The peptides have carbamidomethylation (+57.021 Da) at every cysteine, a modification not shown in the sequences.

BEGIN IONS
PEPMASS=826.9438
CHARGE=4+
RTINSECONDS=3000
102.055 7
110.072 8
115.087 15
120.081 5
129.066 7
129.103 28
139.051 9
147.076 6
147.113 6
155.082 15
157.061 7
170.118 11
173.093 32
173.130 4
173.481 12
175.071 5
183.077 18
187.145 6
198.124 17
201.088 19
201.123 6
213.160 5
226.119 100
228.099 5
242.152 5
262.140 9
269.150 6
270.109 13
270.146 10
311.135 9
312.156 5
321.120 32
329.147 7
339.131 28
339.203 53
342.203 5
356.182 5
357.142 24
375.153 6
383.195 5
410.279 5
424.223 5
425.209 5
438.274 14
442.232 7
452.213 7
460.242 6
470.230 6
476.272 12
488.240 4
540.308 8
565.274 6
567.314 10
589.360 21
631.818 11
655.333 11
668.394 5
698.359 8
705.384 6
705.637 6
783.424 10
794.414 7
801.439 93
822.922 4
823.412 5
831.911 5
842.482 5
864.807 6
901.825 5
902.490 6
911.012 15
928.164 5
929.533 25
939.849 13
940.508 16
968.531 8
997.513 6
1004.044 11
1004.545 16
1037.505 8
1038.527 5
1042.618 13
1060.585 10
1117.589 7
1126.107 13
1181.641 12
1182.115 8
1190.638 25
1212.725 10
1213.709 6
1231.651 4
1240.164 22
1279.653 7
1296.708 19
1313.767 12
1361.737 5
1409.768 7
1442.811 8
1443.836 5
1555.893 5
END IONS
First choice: EASSLPQLVEMIADHQIETGLLKPDLK[hydroxyisobutyryl]DK
P(correct): 0.90
Alternatives: none close
Modifications: hydroxyisobutyrylation on K27
Calculated monoisotopic mass: 3303.7272 Da
Error: +5.7 ppm
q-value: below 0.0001
Source protein: Electrogenic sodium bicarbonate cotransporter 1 (Slc4a4, O88343)
Protein positions: 175-203
Measured neutral mass: 3303.746 Da
Peak labels: {"147.113": "y1", "262.140": "y2", "476.272": "y3", "589.360": "y4", "801.439": "y6", "929.533": "y7", "1042.618": "y8", "1212.725": "y10", "1313.767": "y11", "1442.811": "y12", "1555.893": "y13", "842.482": "y14 2+", "911.012": "y15 2+", "968.531": "y16 2+", "1004.044": "y17 2+", "1060.585": "y18 2+", "1126.107": "y19 2+", "1190.638": "y20 2+", "1240.164": "y21 2+", "1296.708": "y22 2+", "864.807": "y22 3+", "939.849": "y24 3+", "201.088": "b2", "375.153": "b4", "488.240": "b5", "129.103": "y1-H2O", "783.424": "y6-H2O", "902.490": "y15-NH3 2+", "1117.589": "y19-NH3 2+", "1182.115": "y20-NH3 2+", "1231.651": "y21-NH3 2+", "183.077": "b2-H2O", "270.109": "b3-H2O", "357.142": "b4-H2O", "470.230": "b5-H2O", "102.055": "a1", "173.093": "a2", "460.242": "a5", "147.076": "internal-SS-CO", "157.061": "internal-SS-H2O", "173.130": "internal-SL-CO", "175.071": "internal-SS", "198.124": "internal-PQ-CO", "201.123": "internal-SL", "213.160": "internal-LV", "226.119": "internal-PQ", "242.152": "internal-QL", "339.203": "internal-LPQ", "342.203": "internal-LVE", "438.274": "internal-PQLV", "540.308": "internal-PDLK[hydroxyisobutyryl]", "567.314": "internal-PQLVE", "655.333": "internal-PDLK[hydroxyisobutyryl]D", "698.359": "internal-PQLVEM", "110.072": "imm H", "1004.545": "y17 2+ iso1"}

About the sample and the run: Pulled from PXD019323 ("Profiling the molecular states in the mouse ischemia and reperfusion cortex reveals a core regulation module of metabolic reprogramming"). Material from Mus musculus was analysed. Protein digestion was performed with trypsin. Recorded with HCD fragmentation (instrument: Q Exactive Plus).